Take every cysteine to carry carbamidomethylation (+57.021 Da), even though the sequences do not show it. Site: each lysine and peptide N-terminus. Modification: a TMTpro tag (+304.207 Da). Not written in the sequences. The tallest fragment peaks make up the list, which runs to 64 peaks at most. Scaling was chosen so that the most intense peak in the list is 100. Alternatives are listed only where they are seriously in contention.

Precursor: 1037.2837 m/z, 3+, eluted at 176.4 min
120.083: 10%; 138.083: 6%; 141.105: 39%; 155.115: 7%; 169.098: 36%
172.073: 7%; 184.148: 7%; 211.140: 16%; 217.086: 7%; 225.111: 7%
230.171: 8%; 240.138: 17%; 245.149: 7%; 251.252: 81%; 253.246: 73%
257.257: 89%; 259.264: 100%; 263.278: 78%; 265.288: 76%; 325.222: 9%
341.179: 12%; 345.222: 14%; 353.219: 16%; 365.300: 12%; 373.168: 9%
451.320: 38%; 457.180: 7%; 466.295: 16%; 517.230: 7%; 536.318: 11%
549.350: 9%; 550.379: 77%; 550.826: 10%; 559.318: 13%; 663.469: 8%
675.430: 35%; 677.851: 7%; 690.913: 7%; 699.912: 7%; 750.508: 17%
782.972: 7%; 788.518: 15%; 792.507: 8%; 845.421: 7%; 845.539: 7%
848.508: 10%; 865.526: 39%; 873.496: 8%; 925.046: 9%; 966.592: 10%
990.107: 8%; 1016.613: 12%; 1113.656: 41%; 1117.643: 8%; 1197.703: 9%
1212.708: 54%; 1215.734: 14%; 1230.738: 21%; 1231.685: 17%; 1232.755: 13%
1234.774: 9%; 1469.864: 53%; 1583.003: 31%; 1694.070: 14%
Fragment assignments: 120.083 (imm. F), 353.219 (internal LPAA), 451.320 (y1), 550.379 (y2), 663.469 (y3), 675.430 (b4), 750.508 (y4), 788.518 (b5), 845.539 (b6), 848.508 (y5-NH3), 865.526 (y5), 966.592 (y6), 1016.613 (b8), 1113.656 (y7), 1117.643 (b9), 1212.708 (b10-H2O), 1230.738 (b10), 1469.864 (b13)
Candidate: SGILLGNGTLPAAILTSLFTDSLVK (99%)
Modified residues: only the fixed ones
Error: -0.1 ppm
Bonds covered: 14 of 24
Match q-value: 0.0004
Neutral mass: 3108.829 Da
Cleavage: one end was not made by the enzyme

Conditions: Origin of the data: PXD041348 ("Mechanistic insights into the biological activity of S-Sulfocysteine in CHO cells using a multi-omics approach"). Sample source (organism): Cricetulus griseus. Conditions of this sample: run type: fraction series; strain: CHO-K1 GS; material: cells; extract: tryptic peptides, high pH reversed-phase fraction; fraction: fraction 4. The digesting enzyme was trypsin. Note that the instrument was timsTOF Pro.